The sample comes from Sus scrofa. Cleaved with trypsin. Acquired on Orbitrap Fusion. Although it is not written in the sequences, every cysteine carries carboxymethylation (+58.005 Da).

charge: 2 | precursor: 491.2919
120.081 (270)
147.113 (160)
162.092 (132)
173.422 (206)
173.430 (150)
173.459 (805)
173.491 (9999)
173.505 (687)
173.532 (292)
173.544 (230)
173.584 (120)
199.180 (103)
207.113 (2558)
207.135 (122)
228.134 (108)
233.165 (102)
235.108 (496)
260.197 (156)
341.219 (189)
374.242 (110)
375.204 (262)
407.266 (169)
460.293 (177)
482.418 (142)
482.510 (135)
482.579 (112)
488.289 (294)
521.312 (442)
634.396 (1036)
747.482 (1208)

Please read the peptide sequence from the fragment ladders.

Precursor m/z 491.2919 at 2+ works out to 980.569 Da neutral mass.

y series, reading in from the C-terminus, initial value water plus a proton (19.018):
y1 147.113: +128.095 = K
y2 260.197: +113.084 = L/I
y3 407.266: +147.069 = F
y4 521.312: +114.046 = N
y5 634.396: +113.084 = L/I
y6 747.482: +113.086 = L/I
Going from the last y ion to the whole peptide (MH+): 234.09 = perhaps A + Y, or F + S, or H + P (order unknown)

Partial sequence: <234.09>LLNFLK. Mass does not tell L from I, so L stands for either.

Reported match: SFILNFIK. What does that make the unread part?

Gap 234.09 -> SF (234.100)
The whole peptide comes to 980.570 Da, against 980.569 measured.

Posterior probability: 0.99
Interpreted peaks: 147.11 y(1), 260.20 y(2), 407.27 y(3), 521.31 y(4), 634.40 y(5), 747.48 y(6), 374.24 y(6)++, 235.11 b(2), 207.11 a(2), 341.22 int. ILN, 375.20 int. LNF, 488.29 int. FILN, 120.08 imm F